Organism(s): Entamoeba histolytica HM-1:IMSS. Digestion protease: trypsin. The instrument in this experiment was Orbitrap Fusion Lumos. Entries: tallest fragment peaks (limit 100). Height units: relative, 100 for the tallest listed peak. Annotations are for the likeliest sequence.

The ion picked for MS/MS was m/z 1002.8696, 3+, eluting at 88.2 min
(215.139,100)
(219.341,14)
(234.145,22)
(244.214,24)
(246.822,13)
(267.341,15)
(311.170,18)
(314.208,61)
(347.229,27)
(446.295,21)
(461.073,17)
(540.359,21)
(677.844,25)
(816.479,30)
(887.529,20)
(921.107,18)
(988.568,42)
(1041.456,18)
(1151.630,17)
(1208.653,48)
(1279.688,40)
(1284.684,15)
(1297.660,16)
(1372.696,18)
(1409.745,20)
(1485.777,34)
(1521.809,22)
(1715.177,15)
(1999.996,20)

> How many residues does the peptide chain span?
The peptide is 29 residues long.

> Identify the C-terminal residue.
It is lysine (K).

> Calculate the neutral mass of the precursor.
With 1.00728 as the proton mass, (m/z − 1.00728) × 3 = 3005.587 Da.

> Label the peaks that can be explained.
{"215.139": "b2+", "234.145": "y2+", "314.208": "b3+", "347.229": "y3+", "446.295": "y4+", "677.844": "b14-H2O++", "816.479": "y7+", "988.568": "y9+", "1151.630": "y10+", "1208.653": "y11+", "1279.688": "y12+", "1297.660": "y25++", "1372.696": "b14+", "1485.777": "b15+", "1521.809": "y14+"}

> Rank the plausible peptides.
TIVVGEEATGDKATIIEAGYTALQEVISK (confidence 99%)

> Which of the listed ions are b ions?
b2, b3, b14 and b15.

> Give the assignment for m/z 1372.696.
That peak, m/z 1372.696, is b14+: the first 14 residues (TIVVGEEATGDKAT), charge 1+.

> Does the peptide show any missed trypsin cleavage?
Missed cleavage count: 1; located after K12.